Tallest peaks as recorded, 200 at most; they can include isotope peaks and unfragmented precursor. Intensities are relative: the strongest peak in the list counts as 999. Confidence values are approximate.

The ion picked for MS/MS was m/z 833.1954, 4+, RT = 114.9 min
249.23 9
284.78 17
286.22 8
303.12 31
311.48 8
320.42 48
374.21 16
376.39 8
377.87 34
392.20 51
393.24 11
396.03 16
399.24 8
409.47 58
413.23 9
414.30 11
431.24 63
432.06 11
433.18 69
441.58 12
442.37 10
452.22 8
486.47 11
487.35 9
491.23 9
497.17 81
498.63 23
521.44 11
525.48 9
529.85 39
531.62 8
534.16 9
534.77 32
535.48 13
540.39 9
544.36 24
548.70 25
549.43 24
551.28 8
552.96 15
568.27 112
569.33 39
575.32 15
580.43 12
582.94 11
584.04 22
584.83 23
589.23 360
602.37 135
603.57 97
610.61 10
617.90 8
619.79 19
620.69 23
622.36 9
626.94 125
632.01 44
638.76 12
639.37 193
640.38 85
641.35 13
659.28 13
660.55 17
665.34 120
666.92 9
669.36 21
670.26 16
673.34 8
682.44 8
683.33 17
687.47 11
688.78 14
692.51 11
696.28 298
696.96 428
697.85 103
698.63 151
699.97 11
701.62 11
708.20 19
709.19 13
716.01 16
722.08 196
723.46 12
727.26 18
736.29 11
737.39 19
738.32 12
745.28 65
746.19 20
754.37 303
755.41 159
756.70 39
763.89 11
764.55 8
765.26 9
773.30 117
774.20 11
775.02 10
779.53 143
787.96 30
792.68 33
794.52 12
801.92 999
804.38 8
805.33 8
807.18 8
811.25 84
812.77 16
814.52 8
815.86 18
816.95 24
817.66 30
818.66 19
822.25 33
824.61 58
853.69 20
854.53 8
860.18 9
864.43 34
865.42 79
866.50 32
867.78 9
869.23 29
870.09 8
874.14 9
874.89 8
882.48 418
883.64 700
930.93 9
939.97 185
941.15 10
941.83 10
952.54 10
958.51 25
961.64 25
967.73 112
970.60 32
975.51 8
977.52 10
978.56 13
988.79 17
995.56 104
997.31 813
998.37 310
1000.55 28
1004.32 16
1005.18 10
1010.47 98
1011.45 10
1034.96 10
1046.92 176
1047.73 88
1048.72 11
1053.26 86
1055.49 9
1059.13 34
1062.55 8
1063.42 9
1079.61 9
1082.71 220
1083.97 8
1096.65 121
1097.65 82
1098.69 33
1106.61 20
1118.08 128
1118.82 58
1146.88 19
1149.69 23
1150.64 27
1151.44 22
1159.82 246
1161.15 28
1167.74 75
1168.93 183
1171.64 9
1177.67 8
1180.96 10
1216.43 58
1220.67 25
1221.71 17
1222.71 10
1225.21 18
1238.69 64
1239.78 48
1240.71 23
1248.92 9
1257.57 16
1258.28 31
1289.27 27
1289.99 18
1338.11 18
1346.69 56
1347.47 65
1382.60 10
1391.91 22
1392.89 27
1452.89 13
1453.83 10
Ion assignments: y3+ at 431.24, y4+ at 568.27, y5+ at 639.37, y6+ at 754.37, y7+ at 882.48, y8+ at 995.56, y9+ at 1096.65, y10+ at 1167.74, y11+ at 1238.69, b3+ at 817.66, b9+ at 1391.91, b9++ at 696.28, b11++ at 801.92, b13++ at 939.97, b14++ at 997.31, b17++ at 1118.08, y7-H2O+ at 864.43, y10-H2O+ at 1149.69, y10-NH3+ at 1150.64, y11-H2O+ at 1220.67, y3+ M+1 at 432.06, y4+ M+1 at 569.33, y5+ M+1 at 640.38, y6+ M+1 at 755.41, b3+ M+1 at 818.66, y9+ M+1 at 1097.65, y10-NH3+ M+1 at 1151.44, y11-H2O+ M+1 at 1221.71, y11+ M+1 at 1239.78
Peptide: [+229.1629]-TK[+229.1629]EPGSFGEPLYLDVAATIQN[+0.9840]AHQQR, 0.90
Molecular formula: C142[13C]8H235N37[15N]2O46
Monoisotopic mass: 3328.7457 Da
Explained intensity: 39%
Backbone bonds with an ion: 14 of 25
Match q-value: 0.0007
Neutral mass: 3328.752 Da

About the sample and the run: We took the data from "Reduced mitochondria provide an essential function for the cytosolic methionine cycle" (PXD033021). Organism: Paratrimastix pyriformis. Digestion enzyme: trypsin. These are CID spectra acquired on Orbitrap Fusion. Fragment m/z values are accurate only to about 0.5.